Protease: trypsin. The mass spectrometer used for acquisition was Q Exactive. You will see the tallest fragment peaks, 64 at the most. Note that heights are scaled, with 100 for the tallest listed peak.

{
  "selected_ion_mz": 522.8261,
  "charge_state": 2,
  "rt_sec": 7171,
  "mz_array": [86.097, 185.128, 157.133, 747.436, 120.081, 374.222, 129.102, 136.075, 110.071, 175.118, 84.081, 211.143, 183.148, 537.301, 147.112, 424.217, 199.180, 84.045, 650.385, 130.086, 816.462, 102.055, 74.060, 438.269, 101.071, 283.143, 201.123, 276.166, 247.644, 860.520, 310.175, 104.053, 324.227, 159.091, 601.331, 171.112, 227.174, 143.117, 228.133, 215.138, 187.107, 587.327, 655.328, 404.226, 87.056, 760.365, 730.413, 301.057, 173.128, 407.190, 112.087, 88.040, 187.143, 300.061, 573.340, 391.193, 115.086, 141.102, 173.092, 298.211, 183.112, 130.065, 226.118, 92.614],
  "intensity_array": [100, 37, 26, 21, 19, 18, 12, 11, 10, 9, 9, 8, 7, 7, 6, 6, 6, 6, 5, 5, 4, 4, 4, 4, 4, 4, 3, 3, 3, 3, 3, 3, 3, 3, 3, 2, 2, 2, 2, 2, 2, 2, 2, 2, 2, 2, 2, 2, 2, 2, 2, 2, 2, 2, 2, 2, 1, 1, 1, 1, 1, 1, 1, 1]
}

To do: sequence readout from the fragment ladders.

Since the precursor at m/z 522.8261 has charge 2+, its neutral mass is 1043.638 Da.

The y series goes from the C-terminus, and its starting value is water plus a proton (19.018):
y1 147.112: +128.094 = K
y2 310.175: +163.063 = Y
y3 424.217: +114.042 = N
y4 537.301: +113.084 = L/I
y5 650.385: +113.084 = L/I
y6 747.436: +97.051 = P
y7 860.520: +113.084 = L/I
The whole peptide (MH+) lies 184.12 above the last y ion, matching a gap that fits A + L/I (order open)

Stepping through the b ions from the N-terminus, beginning from a proton (1.007):
b2 185.128: +184.121 = a gap that fits A + L/I (order open)
b3 298.211: +113.083 = L/I

So far the sequence reads [184.121]LPLLNYK, with masses in place of the unread parts. Mass does not tell L from I, so L stands for either.

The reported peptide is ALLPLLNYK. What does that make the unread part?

AL accounts for the 184.121 gap (calc. 184.121).
The peptide's calculated mass is 1043.638 Da.

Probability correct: 99%
Peak assignments: 86.097 = immonium L/I, 185.128 = b2, 157.133 = a2, 747.436 = y6, 374.222 = y6 2+, 129.102 = y1-H2O, 136.075 = immonium Y, 84.081 = immonium K-NH3, 211.143 = internal LP, 183.148 = internal LP-CO, 537.301 = y4, 147.112 = y1, 424.217 = y3, 199.180 = internal LL-CO, 650.385 = y5, 130.086 = y1-NH3, 438.269 = internal PLLN, 860.520 = y7, 310.175 = y2, 324.227 = internal LLP, 601.331 = internal PLLNY, 227.174 = internal LL, 228.133 = internal LN, 87.056 = immonium N, 730.413 = y6-NH3, 407.190 = y3-NH3, 391.193 = internal LNY, 298.211 = b3